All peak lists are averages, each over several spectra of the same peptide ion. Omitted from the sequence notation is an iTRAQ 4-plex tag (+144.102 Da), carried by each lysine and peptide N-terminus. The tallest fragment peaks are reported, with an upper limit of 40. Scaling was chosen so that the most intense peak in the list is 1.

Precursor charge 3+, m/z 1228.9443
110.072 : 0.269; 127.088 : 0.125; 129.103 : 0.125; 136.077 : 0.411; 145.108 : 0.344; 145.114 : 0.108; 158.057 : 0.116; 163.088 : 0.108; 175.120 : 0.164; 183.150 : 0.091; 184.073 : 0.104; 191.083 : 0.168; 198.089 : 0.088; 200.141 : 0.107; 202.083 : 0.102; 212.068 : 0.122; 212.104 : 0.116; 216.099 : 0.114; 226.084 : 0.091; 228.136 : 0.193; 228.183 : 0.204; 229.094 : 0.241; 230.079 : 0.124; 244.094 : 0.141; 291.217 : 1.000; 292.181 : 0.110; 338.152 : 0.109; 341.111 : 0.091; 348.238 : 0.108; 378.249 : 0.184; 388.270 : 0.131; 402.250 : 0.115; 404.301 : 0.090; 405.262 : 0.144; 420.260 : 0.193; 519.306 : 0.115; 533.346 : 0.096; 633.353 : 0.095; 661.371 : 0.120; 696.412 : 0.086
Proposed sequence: FLNNFYNLNNKNNYEEPINDTEYIEK, very likely, 90%
Modifications: only the fixed ones
Order taken from the database: F5-E22
Explained peaks:
mz,ion
136.077,immonium Y
145.108,intact tag
291.217,y1
292.181,b1
402.250,y2-H2O
405.262,b2
420.260,y2
519.306,b3
533.346,y3
633.353,b4
696.412,y4

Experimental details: Species: Plasmodium falciparum. For these spectra the fragmentation method was HCD.